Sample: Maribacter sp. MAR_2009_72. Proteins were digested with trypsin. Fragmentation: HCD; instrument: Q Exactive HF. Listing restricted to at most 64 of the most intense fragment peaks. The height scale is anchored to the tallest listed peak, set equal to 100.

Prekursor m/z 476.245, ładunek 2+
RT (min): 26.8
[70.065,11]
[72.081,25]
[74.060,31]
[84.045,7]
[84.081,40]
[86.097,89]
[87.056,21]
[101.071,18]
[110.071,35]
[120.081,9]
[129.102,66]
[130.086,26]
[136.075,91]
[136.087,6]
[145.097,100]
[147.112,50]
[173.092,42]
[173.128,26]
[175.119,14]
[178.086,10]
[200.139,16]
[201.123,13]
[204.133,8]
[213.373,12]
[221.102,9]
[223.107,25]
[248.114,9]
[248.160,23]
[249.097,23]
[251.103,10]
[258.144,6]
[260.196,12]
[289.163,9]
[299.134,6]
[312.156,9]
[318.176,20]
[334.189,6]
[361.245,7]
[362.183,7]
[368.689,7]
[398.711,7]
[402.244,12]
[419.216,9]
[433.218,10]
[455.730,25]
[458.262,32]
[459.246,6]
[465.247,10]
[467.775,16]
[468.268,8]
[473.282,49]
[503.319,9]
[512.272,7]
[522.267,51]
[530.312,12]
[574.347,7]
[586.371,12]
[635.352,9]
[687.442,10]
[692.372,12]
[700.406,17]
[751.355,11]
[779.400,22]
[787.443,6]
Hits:
1. TASGIGFGGGK - 90%
Mods: none
Molecular formula: C41H66N12O14
Backbone bonds with an ion: 8 of 10
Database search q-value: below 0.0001
Precursor neutral mass: 950.475 Da
Residues the ladder does not order: T1-A2
Peak identities:
y1 147.112
y2 204.133
y4 318.176
y5 465.247
y6 522.267
y7 635.352
y8 692.372
y9 779.400
b2 173.092
y1-H2O 129.102
y1-NH3 130.086
b4-H2O 299.134
a1 74.060
a2 145.097
int(SGI) 258.144
immonium K-NH3 84.081
immonium L/I 86.097
immonium F 120.081